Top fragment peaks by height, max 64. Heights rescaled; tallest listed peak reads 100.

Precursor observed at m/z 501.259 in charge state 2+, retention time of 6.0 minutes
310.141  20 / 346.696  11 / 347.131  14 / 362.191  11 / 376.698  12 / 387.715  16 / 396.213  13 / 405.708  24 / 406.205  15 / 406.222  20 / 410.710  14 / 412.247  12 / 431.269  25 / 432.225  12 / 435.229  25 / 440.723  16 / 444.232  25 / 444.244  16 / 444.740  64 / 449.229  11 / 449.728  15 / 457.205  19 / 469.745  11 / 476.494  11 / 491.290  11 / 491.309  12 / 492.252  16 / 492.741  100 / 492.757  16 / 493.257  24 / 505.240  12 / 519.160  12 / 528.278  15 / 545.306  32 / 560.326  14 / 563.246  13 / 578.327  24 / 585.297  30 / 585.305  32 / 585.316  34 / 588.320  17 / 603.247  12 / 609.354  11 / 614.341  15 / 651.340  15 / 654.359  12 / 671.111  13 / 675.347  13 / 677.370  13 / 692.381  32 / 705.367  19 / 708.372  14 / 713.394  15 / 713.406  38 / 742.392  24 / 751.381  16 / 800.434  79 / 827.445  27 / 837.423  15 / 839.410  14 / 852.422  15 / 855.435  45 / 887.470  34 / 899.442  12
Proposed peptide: NSSKKFYQ (very high)
Mods: none
Elemental formula: C45H68N12O14
Explained intensity: 42%
Cleavages seen: 7 of 7
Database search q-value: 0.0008
Species: Mus musculus
Observed mass: 1000.503 Da
Identified fragments:
310.141 y2 +YQ
457.205 y3 +F
585.305 y4 +K
713.394 y5 +K
800.434 y6 +S
887.470 y7 +S
444.232 y7(2+)
545.306 b5
692.381 b6 +F
346.696 b6(2+)
855.435 b7 +Y
435.229 y7-H2O(2+)
528.278 b5-NH3
675.347 b6-NH3
837.423 b7-H2O
827.445 a7
492.252 precursor-H2O(2+)
492.741 precursor-NH3(2+)
492.757 precursor-H2O(2+) 13C

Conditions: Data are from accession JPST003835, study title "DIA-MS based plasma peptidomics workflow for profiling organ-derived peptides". Species: Mus musculus. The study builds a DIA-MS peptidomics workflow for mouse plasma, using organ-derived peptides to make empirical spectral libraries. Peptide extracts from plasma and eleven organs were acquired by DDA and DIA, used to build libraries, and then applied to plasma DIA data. Sample conditions: material: liver; extract: endogenous peptide extract. Proteolytic digestion was not part of the sample preparation. Acquired on timsTOF HT.